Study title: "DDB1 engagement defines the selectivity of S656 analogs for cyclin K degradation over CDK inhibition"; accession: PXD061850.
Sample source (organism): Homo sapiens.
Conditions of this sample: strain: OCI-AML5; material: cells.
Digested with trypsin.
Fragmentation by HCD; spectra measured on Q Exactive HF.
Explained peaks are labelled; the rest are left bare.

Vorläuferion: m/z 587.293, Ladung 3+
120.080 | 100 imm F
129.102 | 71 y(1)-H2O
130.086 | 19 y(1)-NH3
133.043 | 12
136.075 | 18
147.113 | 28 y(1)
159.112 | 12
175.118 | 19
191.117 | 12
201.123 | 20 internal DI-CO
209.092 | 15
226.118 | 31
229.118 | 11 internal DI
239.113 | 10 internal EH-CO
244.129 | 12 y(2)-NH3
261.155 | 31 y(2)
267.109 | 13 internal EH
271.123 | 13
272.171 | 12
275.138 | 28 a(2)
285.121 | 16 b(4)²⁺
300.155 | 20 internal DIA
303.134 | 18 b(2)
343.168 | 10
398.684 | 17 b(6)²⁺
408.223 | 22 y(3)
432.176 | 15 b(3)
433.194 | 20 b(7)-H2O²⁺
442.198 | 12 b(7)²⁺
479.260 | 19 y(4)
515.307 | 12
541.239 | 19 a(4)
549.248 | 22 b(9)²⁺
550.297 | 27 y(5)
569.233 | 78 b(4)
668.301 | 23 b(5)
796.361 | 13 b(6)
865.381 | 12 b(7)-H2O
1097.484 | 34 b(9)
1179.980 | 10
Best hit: (+26.02)-FEEHVQSVDIAAFNK
Reliability: probable, 90%
PTMs: an acetaldehyde adduct on the N-terminus
Explained intensity: 81%
Bond coverage: 12 of 14
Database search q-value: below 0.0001
Source protein: Elongation factor 1-delta (EEF1D, P29692)
Protein positions: 266-280
Protein's organism: Homo sapiens
Order taken from the database: F1-E2, V8-D9